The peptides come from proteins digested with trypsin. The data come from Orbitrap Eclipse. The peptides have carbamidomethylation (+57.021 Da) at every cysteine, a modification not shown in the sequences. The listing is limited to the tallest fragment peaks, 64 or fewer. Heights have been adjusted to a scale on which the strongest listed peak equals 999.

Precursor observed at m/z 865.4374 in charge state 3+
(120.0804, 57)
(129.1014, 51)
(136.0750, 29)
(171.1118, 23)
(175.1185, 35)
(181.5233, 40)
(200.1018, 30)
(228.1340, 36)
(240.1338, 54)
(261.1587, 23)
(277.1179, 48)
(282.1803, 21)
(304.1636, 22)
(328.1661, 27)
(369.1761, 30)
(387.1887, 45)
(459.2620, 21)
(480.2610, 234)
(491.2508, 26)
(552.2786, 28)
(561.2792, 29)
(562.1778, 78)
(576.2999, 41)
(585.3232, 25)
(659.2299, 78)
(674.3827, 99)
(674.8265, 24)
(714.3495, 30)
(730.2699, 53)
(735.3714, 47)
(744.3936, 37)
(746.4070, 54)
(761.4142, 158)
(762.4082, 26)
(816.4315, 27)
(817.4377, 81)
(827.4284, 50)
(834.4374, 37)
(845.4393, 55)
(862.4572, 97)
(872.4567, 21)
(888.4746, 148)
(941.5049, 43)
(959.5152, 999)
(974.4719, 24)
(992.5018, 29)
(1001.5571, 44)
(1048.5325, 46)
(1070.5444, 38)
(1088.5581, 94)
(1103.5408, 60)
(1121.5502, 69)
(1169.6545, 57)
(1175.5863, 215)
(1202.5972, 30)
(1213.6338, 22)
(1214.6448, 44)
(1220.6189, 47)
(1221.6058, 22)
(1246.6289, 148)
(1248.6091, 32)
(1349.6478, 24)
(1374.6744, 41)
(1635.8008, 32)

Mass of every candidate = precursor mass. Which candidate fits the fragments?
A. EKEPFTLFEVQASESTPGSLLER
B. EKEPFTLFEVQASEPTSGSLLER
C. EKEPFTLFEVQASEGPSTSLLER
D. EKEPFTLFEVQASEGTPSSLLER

Answer B: EKEPFTLFEVQASEPTSGSLLER. Matches among the b and y ions: 16 for A, 18 for B, 15 for C and 15 for D.

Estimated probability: 0.99
Annotation: 120.0804 -> F immonium; 175.1185 -> y1; 200.1018 -> internal-QA; 228.1340 -> internal-VQ; 240.1338 -> b2-H2O; 261.1587 -> internal-LF; 277.1179 -> internal-FE; 304.1636 -> y2; 369.1761 -> b3-H2O; 387.1887 -> b3; 459.2620 -> internal-PFTL; 480.2610 -> y9++; 491.2508 -> internal-TLFE; 552.2786 -> b9-H2O++; 561.2792 -> b9++; 674.3827 -> y6; 714.3495 -> b6-H2O; 735.3714 -> internal-PFTLFE; 744.3936 -> y7-NH3; 761.4142 -> y7; 827.4284 -> b7-H2O; 845.4393 -> b7; 862.4572 -> y8; 941.5049 -> y9-H2O; 959.5152 -> y9; 992.5018 -> b8; 1070.5444 -> y10-H2O; 1088.5581 -> y10; 1103.5408 -> b9-H2O; 1121.5502 -> b9; 1175.5863 -> y11; 1202.5972 -> b10-H2O; 1220.6189 -> b10; 1246.6289 -> y12; 1374.6744 -> y13; 1635.8008 -> b14